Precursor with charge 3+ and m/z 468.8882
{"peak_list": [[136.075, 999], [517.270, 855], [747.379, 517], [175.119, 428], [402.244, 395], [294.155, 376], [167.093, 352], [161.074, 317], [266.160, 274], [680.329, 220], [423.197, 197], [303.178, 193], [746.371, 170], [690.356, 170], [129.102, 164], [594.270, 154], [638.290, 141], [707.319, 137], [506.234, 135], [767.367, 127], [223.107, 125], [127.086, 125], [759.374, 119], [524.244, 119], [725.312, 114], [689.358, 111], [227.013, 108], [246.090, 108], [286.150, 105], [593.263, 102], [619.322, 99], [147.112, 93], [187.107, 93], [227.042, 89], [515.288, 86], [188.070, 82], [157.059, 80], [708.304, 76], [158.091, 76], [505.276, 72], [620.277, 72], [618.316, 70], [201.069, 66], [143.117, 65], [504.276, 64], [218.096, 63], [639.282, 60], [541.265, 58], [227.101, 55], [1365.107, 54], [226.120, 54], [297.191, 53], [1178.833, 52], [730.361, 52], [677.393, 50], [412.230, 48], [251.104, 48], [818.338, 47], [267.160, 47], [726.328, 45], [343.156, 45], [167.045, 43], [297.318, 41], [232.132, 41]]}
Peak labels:
m/z 136.075: Y immonium
m/z 158.091: y1-NH3
m/z 167.093: a1
m/z 175.119: y1
m/z 266.160: a2
m/z 286.150: y2-NH3
m/z 294.155: b2
m/z 303.178: y2
m/z 402.244: y3
m/z 423.197: b3
m/z 506.234: b4-H2O
m/z 517.270: y4
m/z 524.244: b4
m/z 620.277: b5-H2O
m/z 638.290: b5
m/z 680.329: y5
m/z 725.312: b6
m/z 767.367: y6
Call: (+57.02)-HVETNSYDVQR (low) / H(+57.02)VETNSYDVQR (very low)

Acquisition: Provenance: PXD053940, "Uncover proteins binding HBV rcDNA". The sample material stems from Homo sapiens. Sample details: strain: HepG2-NTCP-K7; material: cell extract; time: 5 min; extract: streptavidin bead pull-down, urea elution. Protein digestion was performed with trypsin. Peptides were fragmented with HCD and the spectra were recorded on Orbitrap Exploris 480.